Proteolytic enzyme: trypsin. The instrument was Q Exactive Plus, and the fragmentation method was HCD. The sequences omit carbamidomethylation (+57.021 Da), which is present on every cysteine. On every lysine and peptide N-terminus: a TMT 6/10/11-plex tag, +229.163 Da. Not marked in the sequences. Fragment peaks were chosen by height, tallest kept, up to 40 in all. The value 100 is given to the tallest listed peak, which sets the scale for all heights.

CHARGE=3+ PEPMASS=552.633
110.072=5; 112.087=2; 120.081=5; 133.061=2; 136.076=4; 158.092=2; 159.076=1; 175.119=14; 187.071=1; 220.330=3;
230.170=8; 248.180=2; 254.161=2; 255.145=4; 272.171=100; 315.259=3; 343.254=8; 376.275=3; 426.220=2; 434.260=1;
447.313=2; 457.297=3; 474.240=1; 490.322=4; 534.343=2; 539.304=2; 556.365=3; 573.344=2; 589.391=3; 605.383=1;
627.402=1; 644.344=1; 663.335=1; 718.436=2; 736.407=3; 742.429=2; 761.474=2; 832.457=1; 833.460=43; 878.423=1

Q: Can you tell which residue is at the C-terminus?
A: Arginine, written R.

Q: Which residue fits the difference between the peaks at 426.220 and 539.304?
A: The gap comes to 113.084. The residue that fits is leucine or isoleucine (L/I), residue mass 113.084.

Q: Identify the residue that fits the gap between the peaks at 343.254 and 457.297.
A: Between the peaks lies a gap of 114.043, matching asparagine (N), for which the residue mass is 114.043.

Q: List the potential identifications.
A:
- INVADNNFLNHR (confidence 0.99)

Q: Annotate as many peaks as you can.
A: 175.119: y(1), 426.220: y(3), 539.304: y(4), 343.254: b(1), 457.297: b(2), 556.365: b(3), 627.402: b(4), 742.429: b(5), 158.092: y(1)-NH3, 315.259: a(1), 110.072: immonium H, 112.087: immonium R-NH3, 120.081: immonium F, 230.170: intact tag

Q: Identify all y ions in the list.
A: y1, y3 and y4.